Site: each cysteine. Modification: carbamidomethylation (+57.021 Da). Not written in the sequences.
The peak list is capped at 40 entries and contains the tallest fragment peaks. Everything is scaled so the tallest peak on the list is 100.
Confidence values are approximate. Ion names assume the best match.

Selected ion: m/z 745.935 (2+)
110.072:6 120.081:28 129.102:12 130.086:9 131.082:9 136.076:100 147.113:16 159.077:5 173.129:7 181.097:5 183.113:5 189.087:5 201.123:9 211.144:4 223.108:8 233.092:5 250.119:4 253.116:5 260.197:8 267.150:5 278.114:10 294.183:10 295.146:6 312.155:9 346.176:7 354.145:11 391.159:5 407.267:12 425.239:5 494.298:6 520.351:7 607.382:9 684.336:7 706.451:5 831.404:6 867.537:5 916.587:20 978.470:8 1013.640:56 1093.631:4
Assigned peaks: 147.113 is y1 +K; 260.197 is y2 +L; 407.267 is y3 +F; 494.298 is y4 +S; 607.382 is y5 +I; 706.451 is y6 +V; 916.587 is y8 +PL; 1013.640 is y9 +P; 201.123 is b2 +LS; 129.102 is y1-18; 130.086 is y1-17; 183.113 is b2-18; 346.176 is b3-18; 173.129 is a2; 211.144 is internal PL; 250.119 is internal YN-28; 278.114 is internal YN; 520.351 is internal PPLVI; 120.081 is Imm-F; 136.076 is Imm-Y
Peptide candidates: {"LSYNPPLVISFLK": 0.99}
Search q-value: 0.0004
Neutral mass: 1489.855 Da
Residues the ladder does not order: L1-S2, Y3-N4, P6-L7

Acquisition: The study's record names Spodoptera frugiperda and Trichoplusia ni. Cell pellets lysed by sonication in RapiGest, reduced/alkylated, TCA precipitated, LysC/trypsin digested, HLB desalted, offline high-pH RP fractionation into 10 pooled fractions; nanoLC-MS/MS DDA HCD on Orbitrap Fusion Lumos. Recorded for this sample: strain: Sf21; material: cells; extract: tryptic peptides, high pH reversed-phase prefractionated; method: MaxQuant Andromeda peak list, HCD FTMS. Cleaved with trypsin. Charge deconvolution was applied to those fragments whose charge was readable.